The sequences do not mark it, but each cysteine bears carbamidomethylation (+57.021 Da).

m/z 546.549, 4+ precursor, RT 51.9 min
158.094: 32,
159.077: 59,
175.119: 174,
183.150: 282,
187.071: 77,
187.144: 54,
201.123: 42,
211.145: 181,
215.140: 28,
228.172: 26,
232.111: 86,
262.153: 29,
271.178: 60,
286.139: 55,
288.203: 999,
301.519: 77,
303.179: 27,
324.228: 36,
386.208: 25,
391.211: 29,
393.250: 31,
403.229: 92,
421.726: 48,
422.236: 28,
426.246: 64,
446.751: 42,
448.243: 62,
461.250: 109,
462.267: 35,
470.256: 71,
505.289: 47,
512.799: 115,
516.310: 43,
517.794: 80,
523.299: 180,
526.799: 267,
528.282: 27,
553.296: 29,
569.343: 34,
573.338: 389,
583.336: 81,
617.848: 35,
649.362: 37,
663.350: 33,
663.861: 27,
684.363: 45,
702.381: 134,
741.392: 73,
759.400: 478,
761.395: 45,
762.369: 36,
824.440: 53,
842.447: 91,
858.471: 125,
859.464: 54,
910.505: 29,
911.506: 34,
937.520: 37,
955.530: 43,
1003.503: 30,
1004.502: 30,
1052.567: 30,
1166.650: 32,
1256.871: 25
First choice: AAYKHGLTPILCVGEGLDIR
Certainty: 99%
PTMs: only the fixed ones; Chemical formula: C97H159N27O28S; Matched intensity: 74%; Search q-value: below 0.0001; Precursor neutral mass: 2182.167 Da
Explained peaks: 175.119 = y1; 288.203 = y2; 403.229 = y3; 516.310 = y4; 573.338 = y5; 702.381 = y6; 759.400 = y7; 858.471 = y8; 741.392 = b7; 842.447 = b8; 421.726 = b8++; 470.256 = b9++; 526.799 = b10++; 583.336 = b11++; 663.350 = b12++; 158.094 = y1-NH3; 271.178 = y2-NH3; 386.208 = y3-NH3; 684.363 = y6-H2O; 553.296 = b5-H2O; 824.440 = b8-H2O; 461.250 = b9-H2O++; 517.794 = b10-H2O++; 159.077 = int. GE-CO; 183.150 = int. PI-CO; 187.071 = int. GE; 187.144 = int. LT-CO; 211.145 = int. PI; 215.140 = int. LT; 286.139 = int. VGE; 324.228 = int. PIL
Likely also present: KLDFEEIQIPPGPR, charge 3, m/z 546.97; its peaks: 426.246 = y4; 523.299 = y5; 762.369 = b6; 1003.503 = b8

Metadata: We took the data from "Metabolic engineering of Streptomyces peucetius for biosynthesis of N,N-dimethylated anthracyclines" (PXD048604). The sample derives from Streptomyces peucetius subsp. caesius. Protein digestion was performed with trypsin. MS instrument: Q Exactive HF | fragmentation: HCD.